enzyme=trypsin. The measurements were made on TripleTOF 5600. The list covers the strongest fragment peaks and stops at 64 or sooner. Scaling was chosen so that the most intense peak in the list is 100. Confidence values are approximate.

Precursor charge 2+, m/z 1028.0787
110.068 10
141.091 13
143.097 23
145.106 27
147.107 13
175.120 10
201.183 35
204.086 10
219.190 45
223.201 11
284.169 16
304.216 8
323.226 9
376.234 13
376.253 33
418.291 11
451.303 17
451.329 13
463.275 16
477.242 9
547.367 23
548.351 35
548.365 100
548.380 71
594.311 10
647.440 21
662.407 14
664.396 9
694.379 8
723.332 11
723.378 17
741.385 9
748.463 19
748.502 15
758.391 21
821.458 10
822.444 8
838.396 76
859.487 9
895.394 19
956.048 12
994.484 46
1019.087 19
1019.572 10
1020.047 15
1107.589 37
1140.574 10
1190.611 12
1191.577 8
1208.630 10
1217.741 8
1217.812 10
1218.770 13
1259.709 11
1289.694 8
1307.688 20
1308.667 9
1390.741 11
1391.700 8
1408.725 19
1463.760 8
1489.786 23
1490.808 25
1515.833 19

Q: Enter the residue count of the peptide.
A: Peptide length = 14 residues.

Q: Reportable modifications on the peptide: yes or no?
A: Yes, it carries an iTRAQ 8-plex tag on the N-terminus, oxidation on M3 and an iTRAQ 8-plex tag on K14.

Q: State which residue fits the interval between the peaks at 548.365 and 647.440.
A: They sit 99.075 apart, and that matches valine (V) (residue mass 99.068).

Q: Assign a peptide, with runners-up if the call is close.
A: (itraq8)-AAM(ox)EDGVLTVTVPK(itraq8)
Confidence: confident, 99%

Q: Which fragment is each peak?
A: 548.365 y2; 647.440 y3; 376.253 b1; 594.311 b3; 723.378 b4; 838.396 b5; 994.484 b7; 1208.630 b9; 1307.688 b10; 1408.725 b11; 1190.611 b9-H2O; 1289.694 b10-H2O; 1390.741 b11-H2O; 1489.786 b12-H2O; 1019.087 precursor-H2O(2+); 1019.572 precursor-NH3(2+)

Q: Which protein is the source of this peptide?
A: SHSP domain-containing protein (Ahy_B07g087831, A0A444YD32), residues 135 to 148 (not unique: other genes encoding it, 1).

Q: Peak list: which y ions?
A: y2 and y3.